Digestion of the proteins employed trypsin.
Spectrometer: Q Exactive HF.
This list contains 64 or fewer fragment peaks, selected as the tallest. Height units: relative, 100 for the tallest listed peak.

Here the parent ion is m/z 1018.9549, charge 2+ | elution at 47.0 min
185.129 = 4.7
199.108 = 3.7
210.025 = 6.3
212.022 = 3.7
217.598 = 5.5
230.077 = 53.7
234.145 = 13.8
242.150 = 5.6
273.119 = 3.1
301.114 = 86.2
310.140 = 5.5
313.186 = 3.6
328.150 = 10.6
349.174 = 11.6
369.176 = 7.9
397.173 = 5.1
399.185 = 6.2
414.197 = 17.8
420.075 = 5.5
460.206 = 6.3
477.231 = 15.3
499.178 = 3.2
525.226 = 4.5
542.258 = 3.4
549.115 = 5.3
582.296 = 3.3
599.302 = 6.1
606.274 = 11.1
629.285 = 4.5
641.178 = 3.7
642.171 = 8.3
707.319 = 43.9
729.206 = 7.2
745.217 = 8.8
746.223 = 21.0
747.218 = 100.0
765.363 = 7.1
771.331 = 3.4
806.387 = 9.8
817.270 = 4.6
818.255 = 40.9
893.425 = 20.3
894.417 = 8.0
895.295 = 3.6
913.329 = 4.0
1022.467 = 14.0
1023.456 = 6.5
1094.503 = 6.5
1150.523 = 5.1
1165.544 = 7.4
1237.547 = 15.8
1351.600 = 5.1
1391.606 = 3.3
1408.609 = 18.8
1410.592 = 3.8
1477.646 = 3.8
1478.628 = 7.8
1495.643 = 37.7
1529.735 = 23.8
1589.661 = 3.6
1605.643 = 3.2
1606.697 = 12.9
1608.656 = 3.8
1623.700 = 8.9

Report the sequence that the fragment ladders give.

The precursor at m/z 1018.9549, charge 2+, has a neutral mass of 2035.895 Da.

y fragments, read from the C-terminus, starting with one water and one proton (19.018):
y2 234.145: +215.127 = possibly K + S (order not shown)
y3 349.174: +115.029 = D
y4 477.231: +128.057 = Q
y5 606.274: +129.043 = E
y6 707.319: +101.045 = T
y7 806.387: +99.068 = V
y8 893.425: +87.038 = S
y9 1022.467: +129.042 = E
y10 1150.523: +128.056 = Q
y11 1237.547: +87.024 = S
y12 1351.600: +114.053 = N
y13 1408.609: +57.009 = G
y14 1495.643: +87.034 = S
y15 1623.700: +128.057 = Q
The gap from the last y ion to the whole peptide (MH+) is 413.20, which corresponds to a stretch that the mass alone does not identify

b series | from N-terminus | start H+ (1.007):
b2 230.077: +229.070 = possibly D + N (order not shown)
b3 301.114: +71.037 = A
b4 414.197: +113.083 = L/I
b5 542.258: +128.061 = Q
b6 629.285: +87.027 = S

Reading, N- to C-terminus: <gap 229.070>ALQSGNSQESVTEQD<gap 215.127> (unresolved stretches are given as masses). L stands for leucine or isoleucine, which have the same mass.

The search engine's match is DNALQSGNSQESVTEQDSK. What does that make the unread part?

The gap of 229.070 is DN, calculated 229.070.
The gap of 215.127 is SK, calculated 215.127.
The peptide's calculated mass is 2035.893 Da.

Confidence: high
Fragment annotation: b3 301.114, b2 230.077, y6 707.319, y14 1495.643, y8 893.425, y13 1408.609, b4 414.197, y11 1237.547, y4 477.231, y9 1022.467, y2 234.145, y15-17 1606.697, y3 349.174, y5 606.274, y7 806.387, y15 1623.700, y14-17 1478.628, y4-17 460.206, internal-LQ 242.150, y12 1351.600, b4-17 397.173, y10 1150.523, internal-AL 185.129, b5-17 525.226, b6 629.285, y14-18 1477.646, internal-ALQ 313.186, b5 542.258, y13-17 1391.606, a3 273.119